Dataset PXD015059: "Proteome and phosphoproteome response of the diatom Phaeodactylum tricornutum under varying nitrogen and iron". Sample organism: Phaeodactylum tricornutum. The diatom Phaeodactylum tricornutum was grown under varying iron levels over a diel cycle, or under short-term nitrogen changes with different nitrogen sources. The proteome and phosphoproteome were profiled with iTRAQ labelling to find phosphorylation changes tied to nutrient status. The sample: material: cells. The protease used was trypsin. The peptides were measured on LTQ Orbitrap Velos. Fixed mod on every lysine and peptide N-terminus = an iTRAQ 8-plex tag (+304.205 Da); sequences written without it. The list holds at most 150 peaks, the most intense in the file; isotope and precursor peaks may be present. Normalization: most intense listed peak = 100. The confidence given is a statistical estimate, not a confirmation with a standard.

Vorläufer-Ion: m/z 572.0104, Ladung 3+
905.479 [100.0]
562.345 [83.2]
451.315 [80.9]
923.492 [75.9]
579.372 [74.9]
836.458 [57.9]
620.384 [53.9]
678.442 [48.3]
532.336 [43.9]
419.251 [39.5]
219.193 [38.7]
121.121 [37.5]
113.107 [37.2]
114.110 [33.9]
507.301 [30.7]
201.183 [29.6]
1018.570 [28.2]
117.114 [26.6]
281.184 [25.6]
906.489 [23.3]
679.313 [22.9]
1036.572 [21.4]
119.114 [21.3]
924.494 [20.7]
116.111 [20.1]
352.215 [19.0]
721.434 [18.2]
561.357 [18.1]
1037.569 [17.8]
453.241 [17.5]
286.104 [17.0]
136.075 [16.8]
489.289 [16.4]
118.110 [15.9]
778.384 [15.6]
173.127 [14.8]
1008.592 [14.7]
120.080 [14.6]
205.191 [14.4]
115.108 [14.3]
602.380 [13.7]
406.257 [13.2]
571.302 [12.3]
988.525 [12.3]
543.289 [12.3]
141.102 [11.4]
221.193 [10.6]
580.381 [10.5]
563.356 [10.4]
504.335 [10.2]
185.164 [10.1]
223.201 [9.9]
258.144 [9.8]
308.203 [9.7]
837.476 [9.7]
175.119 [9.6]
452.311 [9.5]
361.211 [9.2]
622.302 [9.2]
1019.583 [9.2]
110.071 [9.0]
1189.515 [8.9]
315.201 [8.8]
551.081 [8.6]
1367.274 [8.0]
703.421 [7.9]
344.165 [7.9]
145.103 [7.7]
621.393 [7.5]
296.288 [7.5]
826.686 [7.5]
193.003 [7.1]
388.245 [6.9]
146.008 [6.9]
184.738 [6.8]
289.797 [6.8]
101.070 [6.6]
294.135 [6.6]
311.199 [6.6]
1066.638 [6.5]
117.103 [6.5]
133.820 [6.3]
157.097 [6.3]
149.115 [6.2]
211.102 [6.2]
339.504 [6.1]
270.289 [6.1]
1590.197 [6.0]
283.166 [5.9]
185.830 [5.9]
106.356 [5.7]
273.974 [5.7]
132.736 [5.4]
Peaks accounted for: [(451.315, "y1+ +K"), (579.372, "y2+ +Q"), (678.442, "y3+ +V"), (406.257, "b1+ +T"), (507.301, "b2+ +T"), (620.384, "b3+ +L"), (721.434, "b4+ +T"), (836.458, "b5+ +D"), (923.492, "b6+ +S"), (1036.572, "b7+ +L"), (562.345, "y2-NH3+"), (489.289, "b2-H2O+"), (602.380, "b3-H2O+"), (703.421, "b4-H2O+"), (905.479, "b6-H2O+"), (1018.570, "b7-H2O+"), (101.070, "imm. Q"), (113.107, "reporter"), (114.110, "reporter"), (115.108, "reporter"), (116.111, "reporter"), (117.103, "reporter"), (117.114, "reporter"), (118.110, "reporter"), (119.114, "reporter"), (121.121, "reporter"), (580.381, "y2+ iso1"), (621.393, "b3+ iso1"), (906.489, "b6-H2O+ iso1"), (924.494, "b6+ iso1"), (1037.569, "b7+ iso1")]
ID: TTLTDSLVQK (prob. 99%)
PTMs: only the fixed ones; Formula: C61[13C]14H132N18[15N]2O24; Monoisotopic mass: 1713.0134 Da; Precursor mass error: -2.3 ppm; Bond coverage: 9 of 9; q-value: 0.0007; Source protein: Tr-type G domain-containing protein (PTTT1_LOCUS10887, A0A8J9X4D6); Protein positions: 25-34; Species: Phaeodactylum tricornutum; Observed mass: 1713.009 Da; Residues the ladder does not order: none